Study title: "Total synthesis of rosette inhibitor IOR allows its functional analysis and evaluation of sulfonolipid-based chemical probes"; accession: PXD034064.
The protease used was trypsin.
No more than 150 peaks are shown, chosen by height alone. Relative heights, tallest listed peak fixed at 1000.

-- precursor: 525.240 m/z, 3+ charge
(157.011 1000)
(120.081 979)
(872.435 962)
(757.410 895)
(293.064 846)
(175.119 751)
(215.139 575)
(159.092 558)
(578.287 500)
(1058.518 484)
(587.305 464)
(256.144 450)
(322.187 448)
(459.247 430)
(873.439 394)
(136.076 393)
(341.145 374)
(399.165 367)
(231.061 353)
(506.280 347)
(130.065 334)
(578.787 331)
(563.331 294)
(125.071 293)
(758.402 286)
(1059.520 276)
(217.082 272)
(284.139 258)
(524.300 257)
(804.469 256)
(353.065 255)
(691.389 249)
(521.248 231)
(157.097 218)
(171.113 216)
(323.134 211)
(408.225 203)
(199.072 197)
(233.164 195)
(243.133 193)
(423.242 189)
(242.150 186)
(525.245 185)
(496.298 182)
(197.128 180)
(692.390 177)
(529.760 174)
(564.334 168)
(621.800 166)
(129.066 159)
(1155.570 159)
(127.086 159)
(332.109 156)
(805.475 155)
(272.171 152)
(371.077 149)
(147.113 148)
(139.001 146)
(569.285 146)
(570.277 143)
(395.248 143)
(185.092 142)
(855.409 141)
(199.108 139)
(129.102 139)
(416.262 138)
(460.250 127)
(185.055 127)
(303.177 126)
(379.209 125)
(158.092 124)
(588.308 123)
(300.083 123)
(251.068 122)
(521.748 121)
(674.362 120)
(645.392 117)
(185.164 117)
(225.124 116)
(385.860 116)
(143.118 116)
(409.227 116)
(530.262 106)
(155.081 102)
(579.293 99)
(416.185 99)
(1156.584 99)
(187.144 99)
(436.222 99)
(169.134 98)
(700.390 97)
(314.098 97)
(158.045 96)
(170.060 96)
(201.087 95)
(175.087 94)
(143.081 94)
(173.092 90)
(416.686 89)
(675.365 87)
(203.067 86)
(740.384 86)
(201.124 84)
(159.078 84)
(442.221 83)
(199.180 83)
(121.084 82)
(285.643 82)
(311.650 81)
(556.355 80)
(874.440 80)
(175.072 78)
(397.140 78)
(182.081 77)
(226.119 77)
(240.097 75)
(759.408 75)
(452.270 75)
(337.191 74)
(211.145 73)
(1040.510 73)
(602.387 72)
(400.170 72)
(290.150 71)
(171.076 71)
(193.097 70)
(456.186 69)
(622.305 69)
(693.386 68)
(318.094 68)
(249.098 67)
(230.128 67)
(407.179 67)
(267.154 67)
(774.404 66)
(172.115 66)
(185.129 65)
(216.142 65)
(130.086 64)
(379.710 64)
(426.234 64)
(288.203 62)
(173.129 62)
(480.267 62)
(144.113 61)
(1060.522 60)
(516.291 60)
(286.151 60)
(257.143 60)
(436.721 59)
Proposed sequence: TN(deam)DSPWDGLQHFR, almost certain
Modified residues: deamidation on N2
Chemical formula: C69H96N20O23
Theoretical neutral mass: 1572.6957 Da
Share of listed intensity explained: 42%
Bond coverage: 11 of 12
Protein: 3-methylcrotonyl CoA carboxylase (PTSG_07327, F2UJ36)
Position in protein: 439-451
Neutral mass: 1572.698 Da
Order not shown by the fragments: T1-N2
Interpreted peaks: 175.119 y1; 322.187 y2; 459.247 y3; 230.128 y3 2+; 587.305 y4; 700.390 y5; 757.410 y6; 379.209 y6 2+; 872.435 y7; 1058.518 y8; 529.760 y8 2+; 1155.570 y9; 578.287 y9 2+; 621.800 y10 2+; 217.082 b2; 332.109 b3; 158.092 y1-NH3; 442.221 y3-NH3; 570.277 y4-NH3; 285.643 y4-NH3 2+; 740.384 y6-NH3; 855.409 y7-NH3; 1040.510 y8-H2O; 521.248 y8-NH3 2+; 569.285 y9-H2O 2+; 199.072 b2-H2O; 314.098 b3-H2O; 300.083 internal-N(deam)DS-H2O; 318.094 internal-N(deam)DS; 399.165 internal-PWD; 456.186 internal-PWDG; 120.081 imm(F); 159.092 imm(W); 121.084 imm(F) isotope; 379.710 y6 2+ isotope; 400.170 internal-PWD isotope; 460.250 y3 isotope; 521.748 y8-NH3 2+ isotope; 530.262 y8 2+ isotope; 578.787 y9 2+ isotope; 579.293 y9 2+ 2nd isotope; 588.308 y4 isotope; 622.305 y10 2+ isotope; 873.439 y7 isotope; 874.440 y7 2nd isotope; 1059.520 y8 isotope; 1060.522 y8 2nd isotope